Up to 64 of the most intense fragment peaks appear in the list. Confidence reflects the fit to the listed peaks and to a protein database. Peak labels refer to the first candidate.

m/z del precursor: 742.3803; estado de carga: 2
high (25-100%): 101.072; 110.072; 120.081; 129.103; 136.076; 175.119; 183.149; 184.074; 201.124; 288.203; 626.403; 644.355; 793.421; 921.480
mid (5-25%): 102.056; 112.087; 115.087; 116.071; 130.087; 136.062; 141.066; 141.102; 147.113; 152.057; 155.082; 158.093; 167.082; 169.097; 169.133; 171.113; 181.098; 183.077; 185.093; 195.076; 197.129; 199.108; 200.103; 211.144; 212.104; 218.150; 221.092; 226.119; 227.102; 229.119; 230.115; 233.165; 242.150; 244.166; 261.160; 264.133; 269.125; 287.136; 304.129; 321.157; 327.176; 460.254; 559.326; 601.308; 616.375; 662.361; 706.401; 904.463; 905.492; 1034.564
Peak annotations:
- y1, 175.119
- y2, 288.203
- y4, 460.254
- y5, 559.326
- y7, 793.421
- y8, 921.480
- y9, 1034.564
- b2, 221.092
- y1-NH3, 158.093
- b3-H2O, 304.129
- internal-GTQ-H2O, 269.125
- internal-GTQ, 287.136
- Imm-Q, 101.072
- Imm-R-NH3, 112.087
- Imm-F, 120.081
- Imm-Y, 136.076
Proposed sequence: YGTQLQSFVGDLR
Probability correct: 0.99
Alternatives: n/a
PTMs: none
Molecular formula: C66H102N18O21
Theoretical neutral mass: 1482.7467 Da
Backbone bonds with an ion: 8 of 12
Protein: glutaminase (pdx-2, Q1K8F5)
Taxon: Neurospora crassa
Measured neutral mass: 1482.746 Da

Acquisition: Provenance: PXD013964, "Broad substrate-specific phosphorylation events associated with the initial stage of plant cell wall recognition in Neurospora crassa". Source organism: Neurospora crassa. Digestion enzyme: trypsin. The instrument used was Q Exactive.